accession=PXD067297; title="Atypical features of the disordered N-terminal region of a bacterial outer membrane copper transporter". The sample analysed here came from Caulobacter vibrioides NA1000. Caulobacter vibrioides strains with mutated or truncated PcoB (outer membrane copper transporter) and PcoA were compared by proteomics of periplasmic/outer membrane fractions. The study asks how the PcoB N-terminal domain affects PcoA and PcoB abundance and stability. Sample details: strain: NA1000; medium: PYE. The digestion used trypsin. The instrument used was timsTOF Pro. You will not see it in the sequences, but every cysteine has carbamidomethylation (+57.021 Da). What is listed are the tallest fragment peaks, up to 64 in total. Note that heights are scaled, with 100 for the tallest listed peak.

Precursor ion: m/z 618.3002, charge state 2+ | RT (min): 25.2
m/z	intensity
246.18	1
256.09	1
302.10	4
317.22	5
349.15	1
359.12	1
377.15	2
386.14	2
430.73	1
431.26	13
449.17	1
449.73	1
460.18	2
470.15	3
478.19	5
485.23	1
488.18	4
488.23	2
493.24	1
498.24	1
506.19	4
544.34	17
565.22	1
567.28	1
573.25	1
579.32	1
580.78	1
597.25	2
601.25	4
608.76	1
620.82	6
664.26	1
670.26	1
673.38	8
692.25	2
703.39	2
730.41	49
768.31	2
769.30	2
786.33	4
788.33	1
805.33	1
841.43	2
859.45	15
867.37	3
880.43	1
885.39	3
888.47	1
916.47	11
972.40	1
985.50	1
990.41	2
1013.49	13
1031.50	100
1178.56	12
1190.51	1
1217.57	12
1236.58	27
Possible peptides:
* GFN[+0.9840]GEGEINAVK	0.99
Mods: deamidation on N3
Calculated monoisotopic mass: 1234.5830 Da
Error: +2.3 ppm
Backbone bonds with an ion: 10 of 11
Source protein: TonB-dependent receptor (CCNA_01859, A0A0H3C8C8)
Location: 104-115
Taxon: Caulobacter vibrioides
Observed mass: 1234.586 Da
Residues whose order the peaks leave open: V11-K12
Fragment assignments:
246.18	1	y2
256.09	1	?
302.10	4	N[+0.9840]GE internal
317.22	5	y3
349.15	1	a4
359.12	1	N[+0.9840]GEG internal
377.15	2	b4
386.14	2	?
430.73	1	?
431.26	13	y4
449.17	1	FN[+0.9840]GE internal
449.73	1	y9-H2O++
460.18	2	?
470.15	3	?
478.19	5	a5
485.23	1	?
488.18	4	b5-H2O
488.23	2	?
493.24	1	?
498.24	1	?
506.19	4	b5
544.34	17	y5
565.22	1	?
567.28	1	?
573.25	1	?
579.32	1	?
580.78	1	y11-H2O++
597.25	2	?
601.25	4	?
608.76	1	?
620.82	6	?
664.26	1	a7
670.26	1	?
673.38	8	y6
692.25	2	b7
703.39	2	?
730.41	49	y7
768.31	2	?
769.30	2	?
786.33	4	?
788.33	1	?
805.33	1	b8
841.43	2	y8-H2O
859.45	15	y8
867.37	3	?
880.43	1	?
885.39	3	?
888.47	1	?
916.47	11	y9
972.40	1	b10-H2O
985.50	1	?
990.41	2	b10
1013.49	13	y10-H2O
1031.50	100	y10
1178.56	12	y11
1190.51	1	?
1217.57	12	?
1236.58	27	?